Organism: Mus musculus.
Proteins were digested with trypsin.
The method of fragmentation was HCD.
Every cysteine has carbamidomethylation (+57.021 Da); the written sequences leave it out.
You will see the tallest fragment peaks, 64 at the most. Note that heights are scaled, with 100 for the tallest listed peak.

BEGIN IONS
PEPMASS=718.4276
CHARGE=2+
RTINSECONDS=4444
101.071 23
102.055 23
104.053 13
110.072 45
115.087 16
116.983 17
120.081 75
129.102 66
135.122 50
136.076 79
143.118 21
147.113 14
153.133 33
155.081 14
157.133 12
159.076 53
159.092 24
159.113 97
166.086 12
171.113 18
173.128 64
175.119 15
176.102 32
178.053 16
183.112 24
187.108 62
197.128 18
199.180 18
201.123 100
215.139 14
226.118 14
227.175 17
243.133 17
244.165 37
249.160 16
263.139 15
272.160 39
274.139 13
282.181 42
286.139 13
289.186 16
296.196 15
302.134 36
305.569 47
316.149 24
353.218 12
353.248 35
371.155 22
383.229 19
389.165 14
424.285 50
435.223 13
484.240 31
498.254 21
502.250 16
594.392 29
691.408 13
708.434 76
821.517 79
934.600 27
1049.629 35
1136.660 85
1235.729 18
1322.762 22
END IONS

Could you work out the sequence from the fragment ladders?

Precursor: m/z 718.4276; charge: 2+; neutral mass: 1434.841 Da.

In the y series, reading runs from the C-terminus and begins at water plus a proton (19.018):
y1 153.133: +134.115 = K(+6.02)
y3 353.248: +200.115 = tentatively L/I + S, or T + V, order unknown
y4 424.285: +71.037 = A
y6 594.392: +170.107 = tentatively A + V, or G + L/I, order unknown
y7 708.434: +114.042 = N
y8 821.517: +113.083 = L/I
y9 934.600: +113.083 = L/I
y10 1049.629: +115.029 = D
y11 1136.660: +87.031 = S
y12 1235.729: +99.069 = V
y13 1322.762: +87.033 = S
Interval from the last y ion to the full peptide (MH+): 113.09 = L/I

With a proton (1.007) as the starting point, the b ladder from the N-terminus reads:
b2 201.123: +200.116 = tentatively L/I + S, or T + V, order unknown
b(n) 502.250: +301.127 = a gap, not read here

So far the sequence reads LSVSDLLN[170.107 Da]A[200.115 Da]K[Label:13C(6)], with masses in place of the unread parts. L = Leu or Ile.

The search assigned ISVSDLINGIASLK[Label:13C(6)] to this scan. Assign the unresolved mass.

The gap of 170.107 is GI, calculated 170.106.
The gap of 200.115 is SL, calculated 200.116.
The peptide's calculated mass is 1434.839 Da.

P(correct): 0.99
Fragment ions:
- b2, 201.123
- y11, 1136.660
- y8, 821.517
- y7, 708.434
- a2, 173.128
- y1-H2O, 135.122
- y4, 424.285
- b3-H2O, 282.181
- int(IAS), 272.160
- int(VSD), 302.134
- y3, 353.248
- y10, 1049.629
- y1, 153.133
- b5-H2O, 484.240
- y6, 594.392
- y9, 934.600
- int(SDL), 316.149
- b2-H2O, 183.112
- y13, 1322.762
- y12, 1235.729
- b5, 502.250
- int(SVSD), 389.165
- int(SVS), 274.139
- y7-NH3, 691.408